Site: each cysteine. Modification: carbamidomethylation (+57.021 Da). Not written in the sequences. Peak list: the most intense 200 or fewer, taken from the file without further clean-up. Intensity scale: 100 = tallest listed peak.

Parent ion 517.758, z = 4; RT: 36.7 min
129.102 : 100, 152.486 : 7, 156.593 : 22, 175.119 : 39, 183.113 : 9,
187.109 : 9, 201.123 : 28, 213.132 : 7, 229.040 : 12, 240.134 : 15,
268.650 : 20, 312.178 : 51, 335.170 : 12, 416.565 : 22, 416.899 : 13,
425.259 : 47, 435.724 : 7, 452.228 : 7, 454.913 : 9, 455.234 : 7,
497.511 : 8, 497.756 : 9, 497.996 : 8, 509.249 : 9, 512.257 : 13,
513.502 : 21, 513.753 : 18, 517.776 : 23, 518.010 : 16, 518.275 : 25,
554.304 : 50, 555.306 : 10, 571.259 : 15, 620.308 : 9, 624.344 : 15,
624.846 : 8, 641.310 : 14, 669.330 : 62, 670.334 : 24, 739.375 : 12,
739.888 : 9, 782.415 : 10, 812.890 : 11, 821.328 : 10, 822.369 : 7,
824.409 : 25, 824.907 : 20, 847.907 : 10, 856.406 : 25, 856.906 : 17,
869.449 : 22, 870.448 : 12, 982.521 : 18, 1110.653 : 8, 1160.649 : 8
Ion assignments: 175.119 -> y1 +R; 312.178 -> y2 +H; 156.593 -> y2²⁺; 425.259 -> y3 +L; 213.132 -> y3²⁺; 554.304 -> y4 +E; 669.330 -> y5 +D; 335.170 -> y5²⁺; 782.415 -> y6 +L; 869.449 -> y7 +S; 982.521 -> y8 +L; 624.344 -> y10²⁺ +HK; 416.565 -> y10³⁺; 454.913 -> y11³⁺ +D; 739.375 -> y12²⁺ +D; 812.890 -> y13²⁺ +M[+15.9949]; 856.406 -> y14²⁺ +S; 821.328 -> b7; 822.369 -> b14²⁺; 268.650 -> y4-H2O²⁺; 824.409 -> y14-CH4SO²⁺; 847.907 -> y14-NH3²⁺; 240.134 -> b2-H2O; 513.502 -> precursor-NH3⁴⁺; 183.113 -> int(LS-H2O); 187.109 -> int(VS); 201.123 -> int(LS); 416.899 -> y10³⁺ isotope; 513.753 -> precursor-NH3⁴⁺ isotope; 555.306 -> y4 isotope; 624.846 -> y10²⁺ isotope; 670.334 -> y5 isotope; 824.907 -> y14-CH4SO²⁺ isotope; 856.906 -> y14²⁺ isotope; 870.448 -> y7 isotope
Peptide: KEVSM[+15.9949]DDHKLSLDELHR (0.99)
PTMs: oxidation on M5 | Formula: C86H142N26O31S | Calculated monoisotopic mass: 2067.0055 Da | Matched intensity: 69% | Backbone bonds with an ion: 13 of 16 | Protein: Sodium/potassium-transporting ATPase subunit alpha-1 (ATP1A1, P05023) | Protein's organism: Homo sapiens | Observed mass: 2067.003 Da

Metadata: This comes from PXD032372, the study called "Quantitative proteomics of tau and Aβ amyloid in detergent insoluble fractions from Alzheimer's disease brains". The sample was taken from Homo sapiens. Experimental condition: material: frontal cortex; clinical group: Alzheimer's disease. Proteins were cut into peptides with Lys-N. MS2 spectra: HCD, acquired on Orbitrap Eclipse.